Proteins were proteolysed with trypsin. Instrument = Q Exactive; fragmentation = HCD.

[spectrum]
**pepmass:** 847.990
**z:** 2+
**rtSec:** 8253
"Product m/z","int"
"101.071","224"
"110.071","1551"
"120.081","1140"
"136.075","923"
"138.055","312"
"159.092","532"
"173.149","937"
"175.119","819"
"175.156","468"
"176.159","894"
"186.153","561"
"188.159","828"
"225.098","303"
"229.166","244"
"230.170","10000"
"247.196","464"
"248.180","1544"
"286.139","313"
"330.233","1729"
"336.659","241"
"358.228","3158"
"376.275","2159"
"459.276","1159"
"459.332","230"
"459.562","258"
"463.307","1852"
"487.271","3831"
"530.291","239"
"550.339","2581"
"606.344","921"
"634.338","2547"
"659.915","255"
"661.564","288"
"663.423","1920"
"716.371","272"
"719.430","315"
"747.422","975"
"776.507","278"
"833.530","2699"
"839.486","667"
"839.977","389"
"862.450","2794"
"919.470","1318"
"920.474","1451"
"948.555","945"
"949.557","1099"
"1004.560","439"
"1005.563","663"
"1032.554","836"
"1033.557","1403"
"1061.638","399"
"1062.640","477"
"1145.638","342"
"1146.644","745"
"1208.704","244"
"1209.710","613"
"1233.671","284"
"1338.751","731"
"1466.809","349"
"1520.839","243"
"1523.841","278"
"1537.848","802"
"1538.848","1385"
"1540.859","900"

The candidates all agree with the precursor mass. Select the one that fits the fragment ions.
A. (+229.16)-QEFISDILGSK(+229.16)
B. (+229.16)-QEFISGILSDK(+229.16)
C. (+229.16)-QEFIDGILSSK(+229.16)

C: (+229.16)-QEFIDGILSSK(+229.16). Matched b and y fragment ions: 9 for A, 9 for B and 17 for C.

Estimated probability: 0.99
Assignments:
| m/z | ion |
|---|---|
| 101.07 | imm Q |
| 120.08 | imm F |
| 230.17 | tag ion |
| 286.14 | internal IDG |
| 330.23 | a1 |
| 358.23 | b1 |
| 376.28 | y1 |
| 459.28 | a2 |
| 463.31 | y2 |
| 487.27 | b2 |
| 550.34 | y3 |
| 606.34 | a3 |
| 634.34 | b3 |
| 663.42 | y4 |
| 719.43 | a4 |
| 747.42 | b4 |
| 776.51 | y5 |
| 833.53 | y6 |
| 862.45 | b5 |
| 919.47 | b6 |
| 920.47 | b6 isotope |
| 948.56 | y7 |
| 949.56 | y7 isotope |
| 1004.56 | a7 |
| 1032.55 | b7 |
| 1061.64 | y8 |
| 1062.64 | y8 isotope |
| 1145.64 | b8 |
| 1208.70 | y9 |